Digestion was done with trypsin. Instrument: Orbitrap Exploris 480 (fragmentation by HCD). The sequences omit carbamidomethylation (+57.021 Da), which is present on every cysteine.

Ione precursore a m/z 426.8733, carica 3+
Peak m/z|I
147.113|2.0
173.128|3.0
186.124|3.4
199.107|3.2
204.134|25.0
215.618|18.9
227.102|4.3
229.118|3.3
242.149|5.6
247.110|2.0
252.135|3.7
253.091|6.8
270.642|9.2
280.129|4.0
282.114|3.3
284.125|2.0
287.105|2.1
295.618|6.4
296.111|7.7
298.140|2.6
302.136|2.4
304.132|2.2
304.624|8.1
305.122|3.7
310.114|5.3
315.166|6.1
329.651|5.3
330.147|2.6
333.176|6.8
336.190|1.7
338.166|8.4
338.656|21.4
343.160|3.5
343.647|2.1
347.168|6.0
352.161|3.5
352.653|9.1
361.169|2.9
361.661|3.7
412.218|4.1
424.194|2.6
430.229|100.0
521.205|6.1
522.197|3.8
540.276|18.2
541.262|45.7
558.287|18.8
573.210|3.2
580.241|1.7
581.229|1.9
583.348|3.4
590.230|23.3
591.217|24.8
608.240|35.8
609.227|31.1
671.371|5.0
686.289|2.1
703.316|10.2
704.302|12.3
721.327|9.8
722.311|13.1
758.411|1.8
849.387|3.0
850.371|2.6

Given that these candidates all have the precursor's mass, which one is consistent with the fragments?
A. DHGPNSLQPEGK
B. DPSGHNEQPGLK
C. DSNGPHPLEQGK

A, DHGPNSLQPEGK. b and y ions matched to peaks: 16 for A, 5 for B and 6 for C.

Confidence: confident, 99%
Explained peaks: 430.229 y4; 541.262 y5-17; 608.240 b6; 204.134 y2; 591.217 b6-17; 590.230 b6-18; 215.618 y4^2; 558.287 y5; 540.276 y5-18; 704.302 b7-17; 703.316 b7-18; 721.327 b7; 270.642 y5-18^2; 352.653 b7-17^2; 304.624 b6^2; 296.111 b6-17^2; 253.091 b2; 333.176 y3; 295.618 b6-18^2; 521.205 b5; 315.166 y3-18; 242.149 int(LQ); 310.114 b3; 671.371 y6; 227.102 int(PE); 412.218 y4-18; 352.161 b7-18^2; 186.124 y2-18; 199.107 int(PE-28); 849.387 b8; 361.169 b7^2; 284.125 int(PEG); 147.113 y1; 336.190 y6^2